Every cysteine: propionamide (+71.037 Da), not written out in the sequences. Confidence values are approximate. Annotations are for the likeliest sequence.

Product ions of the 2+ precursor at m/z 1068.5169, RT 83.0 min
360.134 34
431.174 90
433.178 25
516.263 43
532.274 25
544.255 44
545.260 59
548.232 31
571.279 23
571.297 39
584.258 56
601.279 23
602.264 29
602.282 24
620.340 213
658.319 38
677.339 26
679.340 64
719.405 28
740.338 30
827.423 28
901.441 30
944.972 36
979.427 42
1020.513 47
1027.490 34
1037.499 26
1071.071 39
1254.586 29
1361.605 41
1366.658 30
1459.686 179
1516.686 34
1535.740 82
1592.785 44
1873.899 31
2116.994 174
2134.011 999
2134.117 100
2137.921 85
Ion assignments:
620.340 y5
719.405 y6 +V
1020.513 y8 +DW
1535.740 y13
1592.785 y14 +G
360.134 b3 +CAN
431.174 b4 +A
544.255 b5 +L
601.279 b6 +G
1516.686 b14
1873.899 y17-NH3
584.258 b6-NH3
516.263 a5
Candidate sequences:
- CANALGPSPYADWVPFQTK, probability 0.90
Mods: only the fixed ones
Calculated mass: 2135.0146 Da
Precursor error: +2.2 ppm
Matched intensity: 25%
Bonds covered: 7 of 18
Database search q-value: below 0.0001
Protein's organism: Homo sapiens
Neutral mass: 2135.019 Da

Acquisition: Organism: Homo sapiens. Sample conditions: material: cerebral cortex; clinical group: chronic traumatic encephalopathy; extract: sarkosyl-insoluble fraction. For digestion, trypsin was used. Mass spectrometer: timsTOF Pro.